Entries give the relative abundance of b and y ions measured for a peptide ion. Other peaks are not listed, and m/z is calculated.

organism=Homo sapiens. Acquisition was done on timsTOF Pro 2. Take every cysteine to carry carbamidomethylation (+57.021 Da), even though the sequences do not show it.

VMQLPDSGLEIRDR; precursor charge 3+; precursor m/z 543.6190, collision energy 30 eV
m/z 231.116 intensité 325 (b2)
m/z 359.175 intensité 277 (b3)
m/z 472.259 intensité 360 (b4)
m/z 473.259 intensité 390 (y8++)
m/z 530.773 intensité 311 (y9++)
m/z 579.299 intensité 999 (y10++)
m/z 635.841 intensité 401 (y11++)
m/z 699.870 intensité 436 (y12++)
m/z 765.391 intensité 210 (y13++)
m/z 945.511 intensité 275 (y8)
m/z 1157.591 intensité 226 (y10)

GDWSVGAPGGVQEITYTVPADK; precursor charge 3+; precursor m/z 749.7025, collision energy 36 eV
m/z 333.177 intensité 302 (y3)
m/z 359.135 intensité 268 (b3)
m/z 430.230 intensité 999 (y4)
m/z 446.167 intensité 384 (b4)
m/z 529.298 intensité 333 (y5)
m/z 545.235 intensité 319 (b5)
m/z 602.257 intensité 200 (b6)
m/z 630.346 intensité 398 (y6)
m/z 632.825 intensité 158 (y11++)
m/z 673.294 intensité 446 (b7)
m/z 682.359 intensité 296 (y12++)
m/z 787.907 intensité 474 (y15++)
m/z 793.409 intensité 226 (y7)
m/z 823.425 intensité 423 (y16++)
m/z 851.936 intensité 511 (y17++)
m/z 884.390 intensité 104 (b10)
m/z 894.457 intensité 135 (y8)
m/z 983.458 intensité 370 (b11)
m/z 1007.541 intensité 361 (y9)
m/z 1264.642 intensité 203 (y11)

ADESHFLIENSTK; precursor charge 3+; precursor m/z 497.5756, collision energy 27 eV
m/z 289.643 intensité 408 (y5++)
m/z 346.185 intensité 356 (y6++)
m/z 400.682 intensité 284 (b7++)
m/z 449.235 intensité 338 (y4)
m/z 540.205 intensité 54 (b5)
m/z 544.790 intensité 764 (y9++)
m/z 578.278 intensité 999 (y5)
m/z 588.306 intensité 529 (y10++)
m/z 652.828 intensité 480 (y11++)
m/z 672.807 intensité 214 (b12++)
m/z 687.273 intensité 324 (b6)
m/z 691.362 intensité 463 (y6)
m/z 710.341 intensité 459 (y12++)
m/z 800.357 intensité 261 (b7)
m/z 804.446 intensité 230 (y7)
m/z 951.515 intensité 116 (y8)
m/z 1088.573 intensité 291 (y9)